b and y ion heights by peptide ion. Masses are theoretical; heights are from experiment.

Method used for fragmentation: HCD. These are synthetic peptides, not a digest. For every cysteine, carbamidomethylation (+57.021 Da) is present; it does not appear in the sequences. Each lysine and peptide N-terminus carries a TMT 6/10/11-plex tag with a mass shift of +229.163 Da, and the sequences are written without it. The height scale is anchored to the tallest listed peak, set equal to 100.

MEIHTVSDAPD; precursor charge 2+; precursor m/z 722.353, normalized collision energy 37
[231.098,100] y2;
[302.135,9] y3;
[361.211,6] b1;
[421.226,60] b5 2+;
[470.760,6] b6 2+;
[490.253,57] b2;
[514.276,8] b7 2+;
[571.789,36] b8 2+;
[603.337,89] b3;
[607.308,5] b9 2+;
[740.396,30] b4;
[841.444,12] b5;
[940.512,4] b6;
[1027.544,2] b7;
[1142.571,17] b8;
[1213.608,3] b9

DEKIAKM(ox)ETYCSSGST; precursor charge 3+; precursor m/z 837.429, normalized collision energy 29
[120.066,66] y1;
[207.098,74] y2;
[345.197,100] b1;
[351.151,14] y4;
[416.252,29] b3 2+;
[438.183,17] y5;
[472.794,60] b4 2+;
[474.240,43] b2;
[508.313,34] b5 2+;
[598.214,26] y6;
[686.942,80] b6 2+;
[760.460,20] b7 2+;
[824.981,49] b8 2+;
[875.505,40] b9 2+;
[957.036,54] b10 2+;
[1019.023,11] y14 2+;
[1037.052,29] b11 2+;
[1080.568,23] b12 2+;
[1083.545,29] y15 2+;
[1152.595,31] b14 2+

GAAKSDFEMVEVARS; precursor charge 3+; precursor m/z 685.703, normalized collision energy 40
[120.081,5] imm F;
[262.151,7] y2;
[287.192,13] b1;
[333.188,8] y3;
[358.229,15] b2;
[393.766,9] b4 2+;
[429.266,12] b3;
[432.257,29] y4;
[437.282,3] b5 2+;
[494.795,100] b6 2+;
[561.299,10] y5;
[568.329,16] b7 2+;
[632.851,85] b8 2+;
[660.367,10] y6;
[698.371,58] b9 2+;
[747.905,24] b10 2+;
[791.408,17] y7;
[812.426,36] b11 2+;
[813.922,2] y12 2+;
[849.440,3] y13 2+;
[861.960,5] b12 2+;
[884.959,2] y14 2+;
[897.479,6] b13 2+;
[920.451,6] y8;
[1067.519,29] y9;
[1182.546,5] y10;
[1269.578,7] y11

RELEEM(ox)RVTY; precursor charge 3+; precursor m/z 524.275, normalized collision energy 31
[182.081,98] y1;
[193.639,22] b1 2+;
[258.161,56] b2 2+;
[283.129,71] y2;
[314.703,15] b3 2+;
[379.224,74] b4 2+;
[443.745,100] b5 2+;
[517.263,23] b6 2+;
[538.298,35] y4;
[685.334,38] y5;
[814.376,40] y6

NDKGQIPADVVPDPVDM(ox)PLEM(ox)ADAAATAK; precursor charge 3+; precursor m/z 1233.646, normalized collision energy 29
[376.276,9] y1;
[447.313,7] y2;
[459.240,4] b2;
[501.293,4] b5 2+;
[548.361,10] y3;
[557.835,16] b6 2+;
[606.361,2] b7 2+;
[619.398,12] y4;
[641.880,4] b8 2+;
[690.435,12] y5;
[699.393,56] b9 2+;
[717.379,17] y12 2+;
[748.927,54] b10 2+;
[761.472,16] y6;
[790.897,3] y13 2+;
[798.461,100] b11 2+;
[816.498,2] b3;
[846.988,2] b12 2+;
[873.519,2] b4;
[876.499,13] y7;
[904.501,49] b13 2+;
[946.471,19] y16 2+;
[947.536,13] y8;
[1001.578,7] b5;
[1002.562,10] b15 2+;
[1052.511,36] y18 2+;
[1060.075,16] b16 2+;
[1094.571,10] y9;
[1102.045,6] y19 2+;
[1114.662,33] b6;
[1133.593,10] b17 2+;
[1223.614,11] y10;
[1238.661,3] b19 2+;
[1282.752,4] b8;
[1293.137,3] y23 2+;
[1303.183,2] b20 2+;
[1336.698,3] y11;
[1397.779,13] b9;
[1433.751,24] y12;
[1469.733,3] b23 2+;
[1496.847,14] b10;
[1580.786,6] y13;
[1595.916,57] b11;
[1695.813,5] y14;
[1807.995,13] b13;
[1891.934,5] y16

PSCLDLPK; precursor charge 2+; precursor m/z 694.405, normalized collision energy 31
[376.276,16] y1;
[414.255,6] b2;
[473.328,61] y2;
[574.286,9] b3;
[586.413,73] y3;
[687.370,8] b4;
[701.440,12] y4;
[802.397,100] b5;
[814.524,7] y5;
[915.481,34] b6;
[974.554,5] y6;
[1012.534,2] b7;
[1061.586,5] y7

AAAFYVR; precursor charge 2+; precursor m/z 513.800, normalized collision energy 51
[175.119,61] y1;
[274.187,5] y2;
[301.207,29] b1;
[372.244,73] b2;
[437.251,3] y3;
[443.282,100] b3;
[584.319,2] y4;
[590.350,22] b4;
[655.356,2] y5;
[726.393,3] y6